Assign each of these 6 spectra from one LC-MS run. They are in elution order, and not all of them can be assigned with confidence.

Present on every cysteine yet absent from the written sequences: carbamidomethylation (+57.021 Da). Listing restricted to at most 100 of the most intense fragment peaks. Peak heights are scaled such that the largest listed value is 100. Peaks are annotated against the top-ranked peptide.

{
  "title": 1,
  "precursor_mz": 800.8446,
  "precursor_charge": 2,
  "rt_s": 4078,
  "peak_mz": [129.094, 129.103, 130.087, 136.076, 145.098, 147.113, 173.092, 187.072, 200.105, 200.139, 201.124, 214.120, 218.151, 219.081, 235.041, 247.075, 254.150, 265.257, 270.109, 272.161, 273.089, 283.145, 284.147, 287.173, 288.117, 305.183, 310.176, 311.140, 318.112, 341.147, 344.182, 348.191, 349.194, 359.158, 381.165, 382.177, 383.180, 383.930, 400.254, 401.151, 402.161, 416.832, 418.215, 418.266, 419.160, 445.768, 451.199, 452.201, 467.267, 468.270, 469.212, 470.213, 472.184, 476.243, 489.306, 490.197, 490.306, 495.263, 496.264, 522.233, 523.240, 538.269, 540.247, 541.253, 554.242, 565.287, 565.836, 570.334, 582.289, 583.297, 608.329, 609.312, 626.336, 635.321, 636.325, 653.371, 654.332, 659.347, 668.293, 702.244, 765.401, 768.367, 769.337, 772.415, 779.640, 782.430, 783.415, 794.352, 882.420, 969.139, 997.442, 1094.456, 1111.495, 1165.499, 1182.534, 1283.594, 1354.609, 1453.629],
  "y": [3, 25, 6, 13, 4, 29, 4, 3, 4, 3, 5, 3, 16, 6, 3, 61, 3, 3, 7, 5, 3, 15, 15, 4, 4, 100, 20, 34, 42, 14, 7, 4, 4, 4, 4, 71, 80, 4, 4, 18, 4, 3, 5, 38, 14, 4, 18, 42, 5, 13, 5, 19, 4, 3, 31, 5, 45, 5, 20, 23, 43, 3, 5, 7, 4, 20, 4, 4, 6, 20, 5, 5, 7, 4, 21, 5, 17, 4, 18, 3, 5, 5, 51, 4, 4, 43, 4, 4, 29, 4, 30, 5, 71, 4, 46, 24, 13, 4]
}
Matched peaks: y1 +K = 147.113; y2 +Y = 310.176; y4 +DQ[Deamidated] = 554.242; y5 +N = 668.293; y6 +T = 769.337; y7 +I = 882.420; y8 +D = 997.442; y9 +N = 1111.495; y10 +A = 1182.534; y12 +AT = 1354.609; b2 +MD = 247.075; b3 +A = 318.112; b4 +T = 419.160; b5 +A = 490.197; y1-H2O = 129.103; y1-NH3 = 130.087; y9-NH3 = 1094.456; y10-NH3 = 1165.499; b4-H2O = 401.151; b5-H2O = 472.184; b7-NH3 = 702.244; a2 = 219.081; int(DAT-H2O) = 270.109; int(DAT) = 288.117; int(DATA) = 359.158; int(TAND) = 402.161; immonium Y = 136.076
Peptide matches: {"MDATANDITNDQ[Deamidated]YK": "probable"}
Protein: Protein disulfide-isomerase A4 (Pdia4, P08003)
Protein's organism: Mus musculus

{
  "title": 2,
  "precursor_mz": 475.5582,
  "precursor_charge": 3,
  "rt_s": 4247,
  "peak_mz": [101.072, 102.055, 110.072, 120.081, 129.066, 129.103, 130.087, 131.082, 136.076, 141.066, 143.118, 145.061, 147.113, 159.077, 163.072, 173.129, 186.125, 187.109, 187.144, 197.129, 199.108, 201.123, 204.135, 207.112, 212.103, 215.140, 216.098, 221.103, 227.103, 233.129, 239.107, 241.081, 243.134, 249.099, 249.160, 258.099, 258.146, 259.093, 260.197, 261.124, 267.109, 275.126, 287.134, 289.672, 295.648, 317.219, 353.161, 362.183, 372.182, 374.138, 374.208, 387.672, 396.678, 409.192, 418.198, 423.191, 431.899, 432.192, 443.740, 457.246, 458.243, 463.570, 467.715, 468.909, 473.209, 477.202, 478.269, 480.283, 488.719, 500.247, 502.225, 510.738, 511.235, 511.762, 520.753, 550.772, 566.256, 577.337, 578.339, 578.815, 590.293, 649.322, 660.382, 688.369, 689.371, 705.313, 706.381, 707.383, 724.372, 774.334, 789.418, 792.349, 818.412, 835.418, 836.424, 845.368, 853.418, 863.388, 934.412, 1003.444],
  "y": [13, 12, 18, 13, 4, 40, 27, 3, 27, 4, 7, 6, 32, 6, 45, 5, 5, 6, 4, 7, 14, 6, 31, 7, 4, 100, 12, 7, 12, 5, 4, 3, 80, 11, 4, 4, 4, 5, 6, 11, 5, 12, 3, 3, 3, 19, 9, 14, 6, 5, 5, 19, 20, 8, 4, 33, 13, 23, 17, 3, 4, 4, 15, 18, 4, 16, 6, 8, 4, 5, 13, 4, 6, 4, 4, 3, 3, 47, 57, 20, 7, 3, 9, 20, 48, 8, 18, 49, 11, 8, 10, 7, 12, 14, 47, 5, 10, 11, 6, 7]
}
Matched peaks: y2 +SG = 163.072; b2 +HH = 275.126; b4 +MA = 477.202; b4 2+ = 239.107; b5 +L = 590.293; b5 2+ = 295.648; b6 +D = 705.313; b6 2+ = 353.161; b7 +S = 792.349; b7 2+ = 396.678; b8 +A = 863.388; b8 2+ = 432.192; b9 +A = 934.412; b9 2+ = 467.715; b10 2+ +S = 511.235; y2-H2O = 145.061; y3-H2O = 258.146; b7-H2O = 774.334; b7-H2O 2+ = 387.672; b8-H2O = 845.368; b8-H2O 2+ = 423.191; b10-H2O = 1003.444; b10-H2O 2+ = 502.225; b11-H2O 2+ = 566.256; int(ASQ) = 287.134; immonium Q = 101.072; immonium H = 110.072
Peptide matches: {"HHMALDSAASQLSG": "secure"}
Protein: Receptor expression-enhancing protein 6 (Reep6, Q9JM62)
Protein's organism: Mus musculus

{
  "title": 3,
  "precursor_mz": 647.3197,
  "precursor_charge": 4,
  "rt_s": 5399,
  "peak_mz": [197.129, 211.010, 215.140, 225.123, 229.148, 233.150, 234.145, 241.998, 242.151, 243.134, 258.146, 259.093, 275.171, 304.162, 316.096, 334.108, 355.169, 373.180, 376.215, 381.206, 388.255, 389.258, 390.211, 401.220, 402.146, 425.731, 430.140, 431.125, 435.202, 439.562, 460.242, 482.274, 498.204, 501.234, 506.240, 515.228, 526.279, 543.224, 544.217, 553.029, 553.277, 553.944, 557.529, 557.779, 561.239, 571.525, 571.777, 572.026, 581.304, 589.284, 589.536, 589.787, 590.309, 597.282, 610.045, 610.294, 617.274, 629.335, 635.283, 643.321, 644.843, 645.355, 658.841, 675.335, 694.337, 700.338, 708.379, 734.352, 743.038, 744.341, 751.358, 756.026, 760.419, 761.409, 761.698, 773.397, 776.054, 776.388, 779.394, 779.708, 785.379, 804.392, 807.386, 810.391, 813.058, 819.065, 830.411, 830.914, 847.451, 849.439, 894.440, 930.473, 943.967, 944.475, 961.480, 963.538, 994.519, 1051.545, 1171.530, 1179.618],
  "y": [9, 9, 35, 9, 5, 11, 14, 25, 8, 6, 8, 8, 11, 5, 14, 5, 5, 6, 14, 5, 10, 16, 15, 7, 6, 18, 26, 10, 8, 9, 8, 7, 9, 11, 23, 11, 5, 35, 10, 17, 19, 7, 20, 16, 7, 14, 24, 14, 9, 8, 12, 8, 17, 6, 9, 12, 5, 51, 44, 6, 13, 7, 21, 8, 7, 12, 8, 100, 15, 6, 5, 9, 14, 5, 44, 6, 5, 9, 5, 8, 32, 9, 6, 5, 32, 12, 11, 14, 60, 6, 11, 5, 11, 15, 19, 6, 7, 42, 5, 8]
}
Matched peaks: y2 +TL = 233.150; y7 = 700.338; y12 = 1171.530; b7 2+ = 390.211; b8 2+ +A = 425.731; b9 +I = 963.538; b9 2+ = 482.274; b11 +SE = 1179.618; b11 2+ = 590.309; b12 2+ +H = 658.841; b12 3+ = 439.562; b13 2+ +V = 708.379; b15 2+ +ED = 830.411; b15 3+ = 553.944; b17 2+ +AG = 894.440; b18 2+ +V = 943.967; b19 3+ +H = 675.335; b22 3+ +SGD = 761.698; b23 3+ +A = 785.379; b24 3+ +T = 819.065; y2-H2O = 215.140; b7-H2O = 761.409; b7-H2O 2+ = 381.206; b11-H2O 2+ = 581.304; b15 2+ M+1 = 830.914; b18 2+ M+1 = 944.475
Peptide matches: {"EGRVISHAISEHVEDAGVHSGDATL": "secure"}
Protein: Carbamoyl-phosphate synthase [ammonia], mitochondrial (Cps1, Q8C196)
Protein's organism: Mus musculus

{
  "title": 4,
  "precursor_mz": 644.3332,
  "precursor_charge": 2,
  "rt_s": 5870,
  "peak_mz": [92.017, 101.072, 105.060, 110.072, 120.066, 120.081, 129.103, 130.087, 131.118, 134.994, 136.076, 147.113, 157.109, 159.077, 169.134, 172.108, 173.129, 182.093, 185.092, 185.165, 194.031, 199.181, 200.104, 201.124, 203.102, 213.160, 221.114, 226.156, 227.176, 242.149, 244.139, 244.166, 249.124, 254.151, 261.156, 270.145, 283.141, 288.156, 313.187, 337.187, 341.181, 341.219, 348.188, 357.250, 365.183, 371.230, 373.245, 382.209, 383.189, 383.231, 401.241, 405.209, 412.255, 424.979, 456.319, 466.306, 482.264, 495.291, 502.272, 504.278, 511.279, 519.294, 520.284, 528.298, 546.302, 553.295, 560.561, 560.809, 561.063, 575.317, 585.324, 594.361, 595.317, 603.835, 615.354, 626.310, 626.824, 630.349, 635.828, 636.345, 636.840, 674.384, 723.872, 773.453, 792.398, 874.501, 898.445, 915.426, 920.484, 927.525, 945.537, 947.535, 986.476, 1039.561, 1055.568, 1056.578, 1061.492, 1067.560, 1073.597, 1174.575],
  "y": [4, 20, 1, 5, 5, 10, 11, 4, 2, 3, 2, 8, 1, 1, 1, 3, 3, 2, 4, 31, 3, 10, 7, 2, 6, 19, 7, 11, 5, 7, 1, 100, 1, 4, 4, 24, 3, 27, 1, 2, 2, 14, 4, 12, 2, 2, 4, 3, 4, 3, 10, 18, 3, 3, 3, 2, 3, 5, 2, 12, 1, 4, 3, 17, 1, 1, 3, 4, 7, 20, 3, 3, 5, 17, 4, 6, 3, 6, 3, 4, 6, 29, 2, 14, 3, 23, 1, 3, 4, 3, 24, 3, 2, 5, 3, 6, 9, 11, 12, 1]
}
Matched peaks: y1 +T = 120.066; y2 +T = 221.114; y9 = 1061.492; y10 +L = 1174.575; b2 +IL = 227.176; b8 = 920.484; b9 +F = 1067.560; y2-H2O = 203.102; a2 = 199.181; a9 = 1039.561; parent-NH3 2+ = 635.828; immonium F = 120.081; immonium Y = 136.076
Peptide matches: {"ILTERGYSFTT": "uncertain"}

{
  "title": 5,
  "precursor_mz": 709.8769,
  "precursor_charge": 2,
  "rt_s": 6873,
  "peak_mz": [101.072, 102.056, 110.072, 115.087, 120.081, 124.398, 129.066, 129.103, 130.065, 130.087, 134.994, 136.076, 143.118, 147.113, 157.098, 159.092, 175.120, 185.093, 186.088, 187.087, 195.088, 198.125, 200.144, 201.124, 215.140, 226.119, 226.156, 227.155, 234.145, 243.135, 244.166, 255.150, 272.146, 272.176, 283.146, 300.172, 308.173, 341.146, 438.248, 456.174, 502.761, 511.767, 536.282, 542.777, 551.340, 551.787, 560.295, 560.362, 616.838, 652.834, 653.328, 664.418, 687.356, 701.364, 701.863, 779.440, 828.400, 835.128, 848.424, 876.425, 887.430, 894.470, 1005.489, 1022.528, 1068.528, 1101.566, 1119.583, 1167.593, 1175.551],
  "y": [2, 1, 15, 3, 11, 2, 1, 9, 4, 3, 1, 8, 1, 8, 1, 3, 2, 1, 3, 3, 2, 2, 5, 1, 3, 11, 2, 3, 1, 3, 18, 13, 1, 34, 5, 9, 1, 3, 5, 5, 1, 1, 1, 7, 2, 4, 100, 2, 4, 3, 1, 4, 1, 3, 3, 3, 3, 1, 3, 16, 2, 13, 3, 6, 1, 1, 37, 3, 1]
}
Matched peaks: y1 +K = 147.113; y2 +P = 244.166; y4 +GH = 438.248; y6 +LL = 664.418; y7 +D = 779.440; y8 +N[Deamidated] = 894.470; y9 +Q = 1022.528; y9 2+ = 511.767; y10 +P = 1119.583; y10 2+ = 560.295; y11 2+ +L = 616.838; b2 +WL = 300.172; y1-H2O = 129.103; y1-NH3 = 130.087; y2-H2O = 226.156; y9-H2O 2+ = 502.761; y10-H2O = 1101.566; y10-NH3 2+ = 551.787; a2 = 272.176; parent-NH3 2+ = 701.364; int(GH) = 195.088; int(PQ-CO) = 198.125; int(PQ) = 226.119; int(LGH) = 308.173; int(PQN[Deamidated]) = 341.146; int(PQN[Deamidated]D) = 456.174; immonium Q = 101.072; immonium H = 110.072; immonium W = 159.092; parent-NH3 2+ M+1 = 701.863
Peptide matches: {"WLPQN[Deamidated]DLLGHPK": "uncertain", "WIPQN[Deamidated]DLLGHPK": "uncertain"}
The I/L forms fit the peaks equally well.

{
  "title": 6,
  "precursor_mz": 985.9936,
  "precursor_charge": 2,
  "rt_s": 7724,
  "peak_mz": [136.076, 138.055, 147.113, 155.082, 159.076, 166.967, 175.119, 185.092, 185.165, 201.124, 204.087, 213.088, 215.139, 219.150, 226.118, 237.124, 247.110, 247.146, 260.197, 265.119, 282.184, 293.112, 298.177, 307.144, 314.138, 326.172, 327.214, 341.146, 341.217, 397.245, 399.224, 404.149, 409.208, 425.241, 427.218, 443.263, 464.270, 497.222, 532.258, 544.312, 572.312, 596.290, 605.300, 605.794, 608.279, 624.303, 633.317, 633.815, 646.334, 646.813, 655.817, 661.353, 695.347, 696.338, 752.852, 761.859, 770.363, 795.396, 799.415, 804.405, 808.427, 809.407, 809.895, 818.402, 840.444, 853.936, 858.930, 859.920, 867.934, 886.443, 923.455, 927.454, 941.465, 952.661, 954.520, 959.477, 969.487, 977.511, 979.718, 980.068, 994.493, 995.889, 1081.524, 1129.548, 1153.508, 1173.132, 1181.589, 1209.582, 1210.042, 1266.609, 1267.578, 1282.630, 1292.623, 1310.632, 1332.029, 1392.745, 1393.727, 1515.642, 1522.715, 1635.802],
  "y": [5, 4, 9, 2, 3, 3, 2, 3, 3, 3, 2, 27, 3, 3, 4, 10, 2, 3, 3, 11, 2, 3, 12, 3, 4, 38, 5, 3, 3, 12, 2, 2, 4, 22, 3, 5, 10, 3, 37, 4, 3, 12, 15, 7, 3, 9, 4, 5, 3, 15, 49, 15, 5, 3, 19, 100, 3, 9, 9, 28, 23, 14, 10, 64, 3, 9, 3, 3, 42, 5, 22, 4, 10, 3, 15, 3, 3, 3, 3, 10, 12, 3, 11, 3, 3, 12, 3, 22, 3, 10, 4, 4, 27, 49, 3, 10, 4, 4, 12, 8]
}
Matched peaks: y2 +FA = 237.124; y6 = 661.353; y9 +SQT = 977.511; b3 +RGI = 327.214; b4 +H = 464.270; b5 +C = 624.303; b6 +A = 695.347; b7 +I = 808.427; b8 +D = 923.455; b9 +A = 994.493; b10 +S = 1081.524; b11 +Q = 1209.582; b11 2+ = 605.300; b12 +T = 1310.632; b12 2+ = 655.817; b14 +PD = 1522.715; b14 2+ = 761.859; b15 +I = 1635.802; b15 2+ = 818.402; b16 2+ +V = 867.934; b17 2+ +F = 941.465; y9-H2O = 959.477; b10-H2O 2+ = 532.258; b11-H2O 2+ = 596.290; b12-H2O = 1292.623; b12-H2O 2+ = 646.813; b14-H2O 2+ = 752.852; b15-H2O 2+ = 809.407; b15-NH3 2+ = 809.895; b16-H2O 2+ = 858.930; a11 = 1181.589; a12 = 1282.630; int(AS) = 159.076; int(PD-CO) = 185.092; int(PD) = 213.088; int(VF-CO) = 219.150; int(VF) = 247.146; int(TPD) = 314.138; int(PDI) = 326.172; int(PDIV) = 425.241; int(TPDI) = 427.218; int(PDIVF) = 572.312
Peptide matches: {"RGIHCAIDASQTPDIVFA": "secure"}
Protein: Adenylate kinase 2, mitochondrial (Ak2, Q9WTP6)
Protein's organism: Mus musculus

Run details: The sample material stems from Mus musculus. Proteins extracted in 4% SDS, acetone precipitated, reduced/alkylated, LysC/trypsin digested, SDB-RPS StageTip desalted; Easy nLC 1000 with 50 cm C18 column, 240 min gradient, Q Exactive Plus DDA top10 HCD; MaxQuant LFQ. Enzyme used for proteolysis: trypsin. Fragmentation was done with HCD.